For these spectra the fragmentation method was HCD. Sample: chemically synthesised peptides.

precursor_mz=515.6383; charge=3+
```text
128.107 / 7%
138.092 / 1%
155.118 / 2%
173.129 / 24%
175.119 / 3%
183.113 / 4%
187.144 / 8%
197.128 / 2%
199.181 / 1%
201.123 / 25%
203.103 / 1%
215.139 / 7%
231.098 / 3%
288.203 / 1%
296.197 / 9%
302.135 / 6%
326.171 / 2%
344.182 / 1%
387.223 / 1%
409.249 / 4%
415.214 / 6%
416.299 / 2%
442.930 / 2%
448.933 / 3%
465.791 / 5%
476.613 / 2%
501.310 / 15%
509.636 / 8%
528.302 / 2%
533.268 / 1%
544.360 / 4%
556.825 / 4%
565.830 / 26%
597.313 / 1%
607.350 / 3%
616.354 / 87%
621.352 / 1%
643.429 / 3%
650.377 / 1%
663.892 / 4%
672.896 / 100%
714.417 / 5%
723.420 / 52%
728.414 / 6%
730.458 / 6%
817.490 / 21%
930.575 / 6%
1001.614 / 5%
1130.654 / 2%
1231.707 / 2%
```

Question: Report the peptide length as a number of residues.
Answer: 14 amino acid residues.

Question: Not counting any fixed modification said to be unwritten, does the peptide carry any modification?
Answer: Nope.

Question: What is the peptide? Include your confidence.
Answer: VTITEAISSVQKLR (99%)

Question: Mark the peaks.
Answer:
173.129  a2
175.119  y1
183.113  b2-H2O
187.144  int. TI-CO
197.128  int. TI-H2O
201.123  b2
203.103  int. TE-CO
215.139  int. TI
231.098  int. TE
288.203  y2
296.197  b3-H2O
302.135  int. TEA
326.171  int. ITE-H2O
344.182  int. ITE
387.223  int. ISSV
409.249  y7^2
416.299  y3
448.933  y12^3
465.791  y8^2
501.310  y9^2
509.636  precursor-H2O^3
544.360  y4
556.825  y10-H2O^2
565.830  y10^2
607.350  y11-H2O^2
616.354  y11^2
643.429  y5
663.892  y12-H2O^2
672.896  y12^2
714.417  y13-H2O^2
723.420  y13^2
728.414  b7
730.458  y6
817.490  y7
930.575  y8
1001.614  y9
1130.654  y10
1231.707  y11